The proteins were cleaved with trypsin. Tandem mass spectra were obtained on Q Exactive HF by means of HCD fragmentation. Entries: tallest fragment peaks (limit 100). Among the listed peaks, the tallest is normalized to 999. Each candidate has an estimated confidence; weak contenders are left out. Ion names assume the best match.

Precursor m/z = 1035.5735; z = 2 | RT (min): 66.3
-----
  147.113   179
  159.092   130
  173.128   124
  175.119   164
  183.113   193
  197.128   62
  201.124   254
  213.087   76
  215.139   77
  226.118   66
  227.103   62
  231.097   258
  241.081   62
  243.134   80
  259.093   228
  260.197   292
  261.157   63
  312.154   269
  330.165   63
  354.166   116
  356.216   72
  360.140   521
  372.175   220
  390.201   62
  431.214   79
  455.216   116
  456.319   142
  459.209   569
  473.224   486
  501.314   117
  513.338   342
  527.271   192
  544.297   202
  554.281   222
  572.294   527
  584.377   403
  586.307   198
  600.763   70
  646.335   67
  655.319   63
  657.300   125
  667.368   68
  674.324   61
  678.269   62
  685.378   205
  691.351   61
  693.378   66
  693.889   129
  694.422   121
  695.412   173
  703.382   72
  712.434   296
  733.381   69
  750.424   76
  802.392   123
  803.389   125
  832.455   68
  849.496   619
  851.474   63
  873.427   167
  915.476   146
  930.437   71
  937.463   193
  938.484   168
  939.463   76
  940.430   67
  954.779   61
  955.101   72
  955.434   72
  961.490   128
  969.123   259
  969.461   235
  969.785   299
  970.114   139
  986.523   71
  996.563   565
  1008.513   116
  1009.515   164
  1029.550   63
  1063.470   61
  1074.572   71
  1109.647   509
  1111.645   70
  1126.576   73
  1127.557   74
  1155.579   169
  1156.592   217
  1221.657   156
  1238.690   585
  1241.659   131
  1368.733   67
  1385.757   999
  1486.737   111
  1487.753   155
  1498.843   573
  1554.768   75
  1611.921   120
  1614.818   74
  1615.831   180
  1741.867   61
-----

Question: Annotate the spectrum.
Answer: 147.113 y1 +K; 260.197 y2 +I; 456.319 y4 +PV; 513.338 y5 +G; 584.377 y6 +A; 712.434 y7 +Q; 849.496 y8 +H; 996.563 y9 +F; 1109.647 y10 +L; 1238.690 y11 +E; 1385.757 y12 +F; 693.378 y12^2; 1498.843 y13 +L; 1611.921 y14 +L; 201.124 b2 +VT; 330.165 b3 +E; 459.209 b4 +E; 572.294 b5 +L; 685.378 b6 +L; 961.490 b8 +FE; 1074.572 b9 +L; 1614.818 b14; 695.412 y7-17; 1368.733 y12-17; 183.113 b2-18; 312.154 b3-18; 554.281 b5-18; 667.368 b6-18; 173.128 a2; 431.214 a4; 544.297 a5; 197.128 int. PV; 213.087 int. TE-18; 215.139 int. EL-28; 226.118 int. AGP; 231.097 int. TE; 241.081 int. EE-18; 243.134 int. EL; 259.093 int. EE; 354.166 int. EEL-18; 356.216 int. ELL; 360.140 int. TEE; 372.175 int. EEL; 390.201 int. LFE; 473.224 int. TEEL

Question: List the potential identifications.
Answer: VTEELLFELFHQAGPVIK, probability 0.99

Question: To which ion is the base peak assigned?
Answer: Ion y12 is the peak at m/z 1385.757: the last 12 residues (FELFHQAGPVIK), charge 1+.

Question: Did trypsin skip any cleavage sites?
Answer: Zero.